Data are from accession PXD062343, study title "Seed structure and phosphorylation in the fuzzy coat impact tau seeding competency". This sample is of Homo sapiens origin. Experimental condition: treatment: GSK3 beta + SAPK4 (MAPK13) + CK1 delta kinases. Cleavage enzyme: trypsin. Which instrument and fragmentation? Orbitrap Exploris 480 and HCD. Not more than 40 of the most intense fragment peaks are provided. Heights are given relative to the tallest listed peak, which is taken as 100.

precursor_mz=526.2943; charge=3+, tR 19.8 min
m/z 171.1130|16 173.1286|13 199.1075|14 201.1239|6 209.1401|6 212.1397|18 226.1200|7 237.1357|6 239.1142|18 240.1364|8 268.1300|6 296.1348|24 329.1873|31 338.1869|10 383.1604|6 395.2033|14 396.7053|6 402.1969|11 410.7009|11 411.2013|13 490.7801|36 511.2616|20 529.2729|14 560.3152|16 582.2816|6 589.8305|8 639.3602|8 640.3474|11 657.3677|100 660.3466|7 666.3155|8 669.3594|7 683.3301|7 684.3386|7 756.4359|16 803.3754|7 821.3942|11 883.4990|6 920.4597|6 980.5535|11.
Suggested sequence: TPSLPTPPTREPK(+27.99)K, doubtful
Neutral mass: 1575.861 Da
Ions assigned: [(171.1130, "a2"), (199.1075, "b2"), (268.1300, "b3-H2O"), (490.7801, "y8²⁺"), (589.8305, "y10²⁺"), (883.4990, "y7"), (980.5535, "y8")]